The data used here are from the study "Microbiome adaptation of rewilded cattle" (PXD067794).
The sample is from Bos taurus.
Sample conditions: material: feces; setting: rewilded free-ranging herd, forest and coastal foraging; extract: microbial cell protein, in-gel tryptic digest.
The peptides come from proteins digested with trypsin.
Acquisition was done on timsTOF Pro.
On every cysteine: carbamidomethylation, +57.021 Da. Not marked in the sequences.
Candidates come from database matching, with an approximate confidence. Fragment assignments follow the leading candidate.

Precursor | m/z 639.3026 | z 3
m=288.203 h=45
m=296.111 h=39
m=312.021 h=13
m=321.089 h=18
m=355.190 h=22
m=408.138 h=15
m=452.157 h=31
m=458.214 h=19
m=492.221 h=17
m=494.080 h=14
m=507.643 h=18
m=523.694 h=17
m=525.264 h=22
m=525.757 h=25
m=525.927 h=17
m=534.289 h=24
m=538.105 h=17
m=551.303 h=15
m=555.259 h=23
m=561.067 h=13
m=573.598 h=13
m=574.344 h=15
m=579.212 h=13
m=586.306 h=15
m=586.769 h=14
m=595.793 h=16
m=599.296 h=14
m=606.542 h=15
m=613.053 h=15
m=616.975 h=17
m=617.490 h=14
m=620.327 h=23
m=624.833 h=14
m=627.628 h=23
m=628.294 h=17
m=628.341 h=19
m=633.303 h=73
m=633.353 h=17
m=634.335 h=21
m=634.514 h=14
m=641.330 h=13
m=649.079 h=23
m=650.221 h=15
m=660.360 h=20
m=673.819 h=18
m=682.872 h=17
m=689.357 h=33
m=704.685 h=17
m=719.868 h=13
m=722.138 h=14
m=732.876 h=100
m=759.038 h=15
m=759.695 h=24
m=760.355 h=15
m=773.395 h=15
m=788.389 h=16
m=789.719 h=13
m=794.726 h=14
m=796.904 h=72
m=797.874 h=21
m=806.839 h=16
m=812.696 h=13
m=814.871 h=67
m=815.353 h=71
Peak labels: 288.203 (y2) | 660.360 (y5) | 551.303 (y9(2+)) | 624.833 (y10(2+)) | 689.357 (y11(2+)) | 732.876 (y12(2+)) | 796.904 (y13(2+)) | 452.157 (b3) | 788.389 (y13-NH3(2+)) | 650.221 (b5-H2O) | 296.111 (a2) | 633.303 (parent-H2O(3+))
Plausible peptides:
1. CYQSEFGRDLEKDIR | 0.99
Formula: C81H126N24O28S; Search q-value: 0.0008